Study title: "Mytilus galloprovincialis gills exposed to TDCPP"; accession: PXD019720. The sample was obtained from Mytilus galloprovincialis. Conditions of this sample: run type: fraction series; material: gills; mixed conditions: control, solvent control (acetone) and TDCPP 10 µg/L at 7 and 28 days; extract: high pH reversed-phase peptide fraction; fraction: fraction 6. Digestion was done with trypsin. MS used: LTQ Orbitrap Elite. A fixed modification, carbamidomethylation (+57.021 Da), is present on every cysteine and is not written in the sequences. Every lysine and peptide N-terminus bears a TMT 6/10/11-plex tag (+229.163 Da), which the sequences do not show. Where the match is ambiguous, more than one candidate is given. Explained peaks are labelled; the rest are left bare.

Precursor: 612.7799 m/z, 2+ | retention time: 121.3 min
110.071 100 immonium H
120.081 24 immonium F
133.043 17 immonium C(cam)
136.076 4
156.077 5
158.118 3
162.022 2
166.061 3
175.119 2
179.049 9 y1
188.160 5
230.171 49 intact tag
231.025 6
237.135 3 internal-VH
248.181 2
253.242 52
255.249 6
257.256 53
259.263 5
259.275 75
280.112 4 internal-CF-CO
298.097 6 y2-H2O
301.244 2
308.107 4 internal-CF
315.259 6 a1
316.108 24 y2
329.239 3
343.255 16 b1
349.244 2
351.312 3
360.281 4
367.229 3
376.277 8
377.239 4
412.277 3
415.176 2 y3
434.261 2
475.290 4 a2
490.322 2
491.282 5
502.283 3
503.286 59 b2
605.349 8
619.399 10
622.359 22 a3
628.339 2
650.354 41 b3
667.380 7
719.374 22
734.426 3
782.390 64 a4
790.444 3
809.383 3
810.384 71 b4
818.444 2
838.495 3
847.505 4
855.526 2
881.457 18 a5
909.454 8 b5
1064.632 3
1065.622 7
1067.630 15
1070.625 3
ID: LCFCVHC
ID confidence: good, 95%
Mods: only the fixed ones
Molecular formula: C49[13C]4H82N13[15N]O13S3
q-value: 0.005
Organism: Mytilus galloprovincialis
Measured neutral mass: 1223.545 Da
Specificity: one end was not made by the enzyme